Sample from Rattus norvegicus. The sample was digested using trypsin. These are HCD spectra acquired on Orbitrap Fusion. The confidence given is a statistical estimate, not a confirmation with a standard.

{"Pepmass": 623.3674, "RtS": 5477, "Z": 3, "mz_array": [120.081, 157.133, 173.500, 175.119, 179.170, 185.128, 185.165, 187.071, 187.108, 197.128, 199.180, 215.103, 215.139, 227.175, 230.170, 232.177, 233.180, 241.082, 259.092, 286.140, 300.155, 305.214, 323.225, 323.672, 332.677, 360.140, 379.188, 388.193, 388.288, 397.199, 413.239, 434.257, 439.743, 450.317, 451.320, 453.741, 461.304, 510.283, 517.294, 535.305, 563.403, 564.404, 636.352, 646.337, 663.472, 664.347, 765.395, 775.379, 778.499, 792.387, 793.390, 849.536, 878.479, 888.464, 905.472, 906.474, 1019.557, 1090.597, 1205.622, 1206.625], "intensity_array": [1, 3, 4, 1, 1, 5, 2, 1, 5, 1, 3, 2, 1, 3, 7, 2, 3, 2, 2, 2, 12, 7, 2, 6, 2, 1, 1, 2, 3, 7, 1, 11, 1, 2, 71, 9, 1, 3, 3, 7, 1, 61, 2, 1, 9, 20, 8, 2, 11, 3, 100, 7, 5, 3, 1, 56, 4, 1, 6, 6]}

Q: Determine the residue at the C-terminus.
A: K = lysine.

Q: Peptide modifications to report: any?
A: Yes, record a TMTpro tag on the N-terminus and a TMTpro tag on K11.

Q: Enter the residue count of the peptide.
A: 11 residues in total.

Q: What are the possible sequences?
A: [+304.2071]-ETEEILADVLK[+304.2071] [99%]

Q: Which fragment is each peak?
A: 157.133 LA-CO internal, 185.128 LA internal, 187.071 AD internal, 187.108 DV-CO internal, 199.180 IL-CO internal, 215.103 DV internal, 227.175 IL internal, 241.082 EE-H2O internal, 259.092 EE internal, 286.140 ADV internal, 300.155 LAD internal, 305.214 intact tag, 360.140 TEE internal, 413.239 ILAD internal, 434.257 b1, 451.320 y1, 517.294 b2-H2O, 535.305 b2, 564.404 y2, 636.352 a3, 646.337 b3-H2O, 663.472 y3, 664.347 b3, 765.395 a4, 775.379 b4-H2O, 778.499 y4, 793.390 b4, 849.536 y5, 878.479 a5, 888.464 b5-H2O, 906.474 b5, 1019.557 b6, 1090.597 b7, 1205.622 b8, 1206.625 b8 M+1

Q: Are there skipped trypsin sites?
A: Missed sites: 0.